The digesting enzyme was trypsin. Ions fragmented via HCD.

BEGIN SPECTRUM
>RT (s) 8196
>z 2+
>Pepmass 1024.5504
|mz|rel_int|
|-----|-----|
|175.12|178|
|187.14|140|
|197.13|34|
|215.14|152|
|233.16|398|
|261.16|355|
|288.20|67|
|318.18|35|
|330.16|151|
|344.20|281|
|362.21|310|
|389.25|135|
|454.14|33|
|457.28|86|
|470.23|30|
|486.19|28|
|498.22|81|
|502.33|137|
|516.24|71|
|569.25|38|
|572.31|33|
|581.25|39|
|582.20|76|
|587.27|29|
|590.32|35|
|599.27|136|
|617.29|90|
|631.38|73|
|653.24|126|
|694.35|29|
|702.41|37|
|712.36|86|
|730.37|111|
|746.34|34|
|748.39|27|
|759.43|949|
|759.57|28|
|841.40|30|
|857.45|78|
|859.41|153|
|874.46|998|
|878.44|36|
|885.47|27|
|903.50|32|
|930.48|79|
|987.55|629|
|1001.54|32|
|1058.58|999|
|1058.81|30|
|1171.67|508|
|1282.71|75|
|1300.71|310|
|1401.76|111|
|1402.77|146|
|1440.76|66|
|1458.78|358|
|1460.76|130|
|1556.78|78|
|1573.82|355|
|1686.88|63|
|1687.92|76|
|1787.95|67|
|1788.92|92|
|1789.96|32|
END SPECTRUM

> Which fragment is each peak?
y1+ 175.12, y2+ 288.20, y3+ 389.25, y4+ 502.33, y5+ 631.38, y6+ 702.41, y7+ 759.43, y8+ 874.46, y9+ 987.55, y10+ 1058.58, y11+ 1171.67, y12+ 1300.71, y13+ 1401.76, y14+ 1458.78, y15+ 1573.82, y16+ 1686.88, y17+ 1787.95, b2+ 261.16, b3+ 362.21, b5+ 590.32, b7+ 748.39, y8-NH3+ 857.45, y12-H2O+ 1282.71, y14-H2O+ 1440.76, y15-NH3+ 1556.78, y17-H2O++ 885.47, b3-H2O+ 344.20, b4-H2O+ 457.28, b5-H2O+ 572.31, b7-H2O+ 730.37, b8-H2O+ 859.41, a2+ 233.16, int IT-CO 187.14, int IT-H2O 197.13, int IT 215.14, int TLD 330.16, y13+ isotope 1402.77

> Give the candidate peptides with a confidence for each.
FITLDGTEIALN(+0.98)GAELTIR
Reliability: 99%

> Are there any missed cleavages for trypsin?
Missed sites: 0.

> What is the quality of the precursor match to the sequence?
Error in ppm: +1.2 (calculated m/z 1024.5491).